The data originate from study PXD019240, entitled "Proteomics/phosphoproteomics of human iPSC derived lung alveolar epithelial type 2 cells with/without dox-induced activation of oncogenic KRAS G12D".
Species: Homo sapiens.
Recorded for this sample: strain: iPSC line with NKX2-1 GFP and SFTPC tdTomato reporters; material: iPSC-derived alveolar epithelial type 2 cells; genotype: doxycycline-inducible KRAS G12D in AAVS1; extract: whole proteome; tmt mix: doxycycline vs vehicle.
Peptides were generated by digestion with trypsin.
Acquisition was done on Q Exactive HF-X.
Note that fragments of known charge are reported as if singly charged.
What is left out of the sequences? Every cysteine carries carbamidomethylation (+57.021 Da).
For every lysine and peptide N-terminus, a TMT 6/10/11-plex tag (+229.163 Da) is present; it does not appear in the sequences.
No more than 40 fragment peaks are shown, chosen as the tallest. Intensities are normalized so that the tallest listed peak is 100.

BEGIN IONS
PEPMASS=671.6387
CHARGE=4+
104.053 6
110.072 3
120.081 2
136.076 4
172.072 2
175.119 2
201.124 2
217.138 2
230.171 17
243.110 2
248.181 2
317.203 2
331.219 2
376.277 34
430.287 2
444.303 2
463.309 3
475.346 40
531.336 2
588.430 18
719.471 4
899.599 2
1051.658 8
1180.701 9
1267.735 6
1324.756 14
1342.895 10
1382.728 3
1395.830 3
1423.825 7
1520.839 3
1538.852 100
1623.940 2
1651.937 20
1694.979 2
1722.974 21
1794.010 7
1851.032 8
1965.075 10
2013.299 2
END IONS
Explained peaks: {"y1": 376.277, "y2": 475.346, "y3": 588.430, "y4": 719.471, "b1": 317.203, "b2": 430.287, "b3": 531.336, "b5": 1051.658, "b6": 1180.701, "b7": 1267.735, "b8": 1324.756, "b9": 1423.825, "b10": 1538.852, "b11": 1651.937, "b12": 1722.974, "b13": 1794.010, "b14": 1851.032, "b15": 1965.075, "b10-H2O": 1520.839, "a9": 1395.830, "a11": 1623.940, "a12": 1694.979, "int(GN)": 172.072, "int(AGN)": 243.110, "immonium M": 104.053, "immonium Y": 136.076, "intact tag": 230.171}
Hits:
* SLTYKESGVDIAAGNMLVK (confidence 99%)
Modifications: only the fixed ones
Calculated monoisotopic mass: 2682.5235 Da
Mass error: +0.8 ppm
Share of listed intensity explained: 91%
Organism: Homo sapiens
Neutral mass: 2682.526 Da